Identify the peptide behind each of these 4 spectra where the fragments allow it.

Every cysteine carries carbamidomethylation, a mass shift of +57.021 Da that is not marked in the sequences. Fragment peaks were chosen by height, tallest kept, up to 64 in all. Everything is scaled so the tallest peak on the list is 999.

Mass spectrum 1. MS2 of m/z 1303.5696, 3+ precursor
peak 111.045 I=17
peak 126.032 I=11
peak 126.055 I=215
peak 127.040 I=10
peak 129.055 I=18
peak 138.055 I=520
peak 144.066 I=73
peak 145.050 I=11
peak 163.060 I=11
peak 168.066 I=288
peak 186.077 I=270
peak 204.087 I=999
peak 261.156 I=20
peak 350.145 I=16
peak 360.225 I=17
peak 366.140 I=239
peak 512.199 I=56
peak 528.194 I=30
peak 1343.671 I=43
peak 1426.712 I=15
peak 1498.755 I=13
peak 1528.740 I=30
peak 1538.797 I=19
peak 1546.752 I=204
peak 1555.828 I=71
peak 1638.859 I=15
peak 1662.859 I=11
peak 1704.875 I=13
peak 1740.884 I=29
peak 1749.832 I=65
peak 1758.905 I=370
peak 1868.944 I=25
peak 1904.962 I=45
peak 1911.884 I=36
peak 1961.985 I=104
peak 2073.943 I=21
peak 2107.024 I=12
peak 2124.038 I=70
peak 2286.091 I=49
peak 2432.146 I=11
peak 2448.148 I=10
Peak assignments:
261.156: y2 +NK
360.225: y3 +V
1343.671: y12
138.055: oxonium HexNAc fragment
144.066: oxonium HexNAc fragment
168.066: oxonium HexNAc-2H2O
186.077: oxonium HexNAc-H2O
204.087: oxonium HexNAc
366.140: oxonium HexHexNAc
528.194: oxonium Hex2HexNAc
1555.828: Y0
1758.905: Y1
1961.985: Y2
2124.038: Y3
2286.091: Y4
2448.148: Y5
Peptide call: LVPHGNNTYSIVNK plus an N-glycan near 2353 Da; its composition is open (90%)

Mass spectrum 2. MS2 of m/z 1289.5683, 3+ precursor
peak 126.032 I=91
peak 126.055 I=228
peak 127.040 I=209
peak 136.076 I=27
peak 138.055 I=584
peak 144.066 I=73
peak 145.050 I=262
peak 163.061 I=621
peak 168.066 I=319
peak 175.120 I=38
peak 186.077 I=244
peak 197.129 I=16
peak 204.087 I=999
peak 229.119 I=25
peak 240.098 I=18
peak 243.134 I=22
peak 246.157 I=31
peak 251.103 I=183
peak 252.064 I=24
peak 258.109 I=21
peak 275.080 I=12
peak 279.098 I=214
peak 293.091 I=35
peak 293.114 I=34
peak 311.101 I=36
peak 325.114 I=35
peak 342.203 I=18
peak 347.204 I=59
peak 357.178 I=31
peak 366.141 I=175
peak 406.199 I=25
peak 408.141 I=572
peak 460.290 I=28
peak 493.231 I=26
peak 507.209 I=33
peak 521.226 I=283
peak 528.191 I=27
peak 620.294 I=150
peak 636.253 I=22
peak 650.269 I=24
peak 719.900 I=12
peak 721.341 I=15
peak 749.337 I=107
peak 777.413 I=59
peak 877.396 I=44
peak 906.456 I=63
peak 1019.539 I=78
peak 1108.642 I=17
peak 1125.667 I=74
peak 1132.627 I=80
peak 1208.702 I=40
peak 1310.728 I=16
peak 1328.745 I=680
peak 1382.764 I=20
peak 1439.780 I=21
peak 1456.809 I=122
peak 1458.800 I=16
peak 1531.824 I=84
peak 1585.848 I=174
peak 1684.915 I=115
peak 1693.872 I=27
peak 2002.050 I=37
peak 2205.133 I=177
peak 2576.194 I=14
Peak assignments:
175.120: y1 +R
246.157: y2 +A
347.204: y3 +T
460.290: y4 +L
1125.667: y10
1382.764: y12 +EQ
279.098: b2 +DY
408.141: b3 +E
521.226: b4 +I
620.294: b5 +V
749.337: b6 +E
877.396: b7 +Q
1108.642: y10-NH3
251.103: a2
493.231: a4
721.341: a6
138.055: oxonium HexNAc fragment
144.066: oxonium HexNAc fragment
168.066: oxonium HexNAc-2H2O
186.077: oxonium HexNAc-H2O
204.087: oxonium HexNAc
366.141: oxonium HexHexNAc
528.191: oxonium Hex2HexNAc
2002.050: Y0
2205.133: Y1
197.129: internal PV
229.119: internal VE
240.098: internal EQ-H2O
243.134: internal EI
258.109: internal EQ
293.114: internal YE
342.203: internal EIV
357.178: internal VEQ
406.199: internal YEI
136.076: immonium Y
Peptide call: DYEIVEQPVLLEN(HexNAc2Hex9)LTAR (90%)
Calculated monoisotopic mass: 3865.6760 Da; Explained intensity: 59%

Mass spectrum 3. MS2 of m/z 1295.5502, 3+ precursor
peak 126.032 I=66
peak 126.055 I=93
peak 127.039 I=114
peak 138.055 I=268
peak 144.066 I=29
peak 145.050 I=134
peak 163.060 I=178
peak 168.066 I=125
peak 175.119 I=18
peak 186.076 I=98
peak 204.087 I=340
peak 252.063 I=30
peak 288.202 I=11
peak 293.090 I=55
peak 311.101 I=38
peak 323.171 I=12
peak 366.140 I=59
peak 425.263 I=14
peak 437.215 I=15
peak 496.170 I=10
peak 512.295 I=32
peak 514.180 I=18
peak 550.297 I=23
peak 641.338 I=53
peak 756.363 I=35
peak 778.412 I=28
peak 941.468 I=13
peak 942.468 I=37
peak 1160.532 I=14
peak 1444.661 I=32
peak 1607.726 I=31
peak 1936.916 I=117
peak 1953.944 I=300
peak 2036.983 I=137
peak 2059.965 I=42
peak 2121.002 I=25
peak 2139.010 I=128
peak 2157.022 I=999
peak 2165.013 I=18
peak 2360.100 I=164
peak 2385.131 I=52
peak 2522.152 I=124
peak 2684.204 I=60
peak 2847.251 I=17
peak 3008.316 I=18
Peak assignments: nothing assigned
Peptide call: none found

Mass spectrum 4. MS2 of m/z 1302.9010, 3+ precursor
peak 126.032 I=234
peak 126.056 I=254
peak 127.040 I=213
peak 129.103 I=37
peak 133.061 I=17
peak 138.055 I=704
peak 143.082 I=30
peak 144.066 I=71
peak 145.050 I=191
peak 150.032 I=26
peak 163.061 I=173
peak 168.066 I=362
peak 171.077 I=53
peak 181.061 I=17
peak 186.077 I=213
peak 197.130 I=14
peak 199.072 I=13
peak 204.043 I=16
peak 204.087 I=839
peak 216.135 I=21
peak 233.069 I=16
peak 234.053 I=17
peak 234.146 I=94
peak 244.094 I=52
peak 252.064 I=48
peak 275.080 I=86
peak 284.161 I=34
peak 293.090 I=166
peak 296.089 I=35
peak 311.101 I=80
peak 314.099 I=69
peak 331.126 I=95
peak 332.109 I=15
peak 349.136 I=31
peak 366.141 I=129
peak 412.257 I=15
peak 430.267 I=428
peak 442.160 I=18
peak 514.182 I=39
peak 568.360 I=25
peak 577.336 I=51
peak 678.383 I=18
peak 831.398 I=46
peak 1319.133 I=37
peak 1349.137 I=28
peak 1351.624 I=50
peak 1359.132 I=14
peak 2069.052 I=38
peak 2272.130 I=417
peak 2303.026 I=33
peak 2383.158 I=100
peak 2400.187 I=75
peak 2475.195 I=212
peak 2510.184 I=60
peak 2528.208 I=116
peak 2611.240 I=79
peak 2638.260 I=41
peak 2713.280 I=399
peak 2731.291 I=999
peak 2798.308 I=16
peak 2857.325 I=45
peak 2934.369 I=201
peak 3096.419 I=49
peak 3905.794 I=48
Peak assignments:
234.146: y2 +SK
430.267: y4 +PV
577.336: y5 +F
678.383: y6 +T
2069.052: y19
332.109: b3 +ESD
1351.624: b12
129.103: y1-H2O
216.135: y2-H2O
412.257: y4-H2O
199.072: b2-H2O
314.099: b3-H2O
442.160: b4-H2O
138.055: oxonium HexNAc fragment
144.066: oxonium HexNAc fragment
168.066: oxonium HexNAc-2H2O
186.077: oxonium HexNAc-H2O
204.087: oxonium HexNAc
366.141: oxonium HexHexNAc
2528.208: Y0
2731.291: Y1
2934.369: Y2
3096.419: Y3
197.130: internal PV
244.094: internal DQ
284.161: internal PVS
331.126: internal SDQ
Peptide call: ESDQPSGAYIFRPN(HexNAc2Hex6)SSNTFPVSK (90%)
Calculated monoisotopic mass: 3905.6736 Da; Explained intensity: 58%; Protein: Alpha-mannosidase (A0A913Y150)

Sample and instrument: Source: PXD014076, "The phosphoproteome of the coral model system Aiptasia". The sample analysed here came from Exaiptasia diaphana. Enzyme used for proteolysis: trypsin. Fragments with a clear isotope pattern were recalculated as singly charged ions.